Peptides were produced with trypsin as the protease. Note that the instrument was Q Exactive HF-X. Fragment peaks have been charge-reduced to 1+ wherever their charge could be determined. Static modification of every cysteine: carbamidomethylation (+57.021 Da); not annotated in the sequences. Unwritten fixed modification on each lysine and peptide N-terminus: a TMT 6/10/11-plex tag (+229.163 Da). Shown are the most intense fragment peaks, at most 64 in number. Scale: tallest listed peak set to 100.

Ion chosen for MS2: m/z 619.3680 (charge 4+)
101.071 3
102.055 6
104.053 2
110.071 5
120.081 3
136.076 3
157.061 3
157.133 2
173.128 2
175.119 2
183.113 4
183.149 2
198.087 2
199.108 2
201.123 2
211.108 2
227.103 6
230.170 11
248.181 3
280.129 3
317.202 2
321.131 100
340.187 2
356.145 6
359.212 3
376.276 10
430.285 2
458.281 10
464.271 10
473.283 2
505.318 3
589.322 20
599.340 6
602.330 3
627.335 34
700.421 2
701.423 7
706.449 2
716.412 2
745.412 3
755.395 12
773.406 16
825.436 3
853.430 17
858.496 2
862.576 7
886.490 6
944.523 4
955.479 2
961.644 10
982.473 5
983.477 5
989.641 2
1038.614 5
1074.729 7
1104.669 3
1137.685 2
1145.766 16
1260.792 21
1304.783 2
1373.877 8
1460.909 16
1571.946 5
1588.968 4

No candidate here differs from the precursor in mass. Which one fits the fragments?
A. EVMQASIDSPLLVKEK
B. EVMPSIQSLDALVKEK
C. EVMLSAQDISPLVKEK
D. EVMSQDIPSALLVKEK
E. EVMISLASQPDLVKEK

Answer B: EVMPSIQSLDALVKEK. Count of matched b and y ions: 8 for A, 15 for B, 8 for C, 8 for D and 8 for E.

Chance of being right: 99%
Peaks accounted for: 376.276: y1 | 505.318: y2 | 862.576: y3 | 961.644: y4 | 1074.729: y5 | 1145.766: y6 | 1260.792: y7 | 1373.877: y8 | 1460.909: y9 | 1588.968: y10 | 359.212: b1 | 458.281: b2 | 589.322: b3 | 773.406: b5 | 886.490: b6 | 1571.946: y10-NH3 | 755.395: b5-H2O | 430.285: a2 | 745.412: a5 | 858.496: a6 | 101.071: Imm-Q | 102.055: Imm-E | 104.053: Imm-M | 230.170: tag ion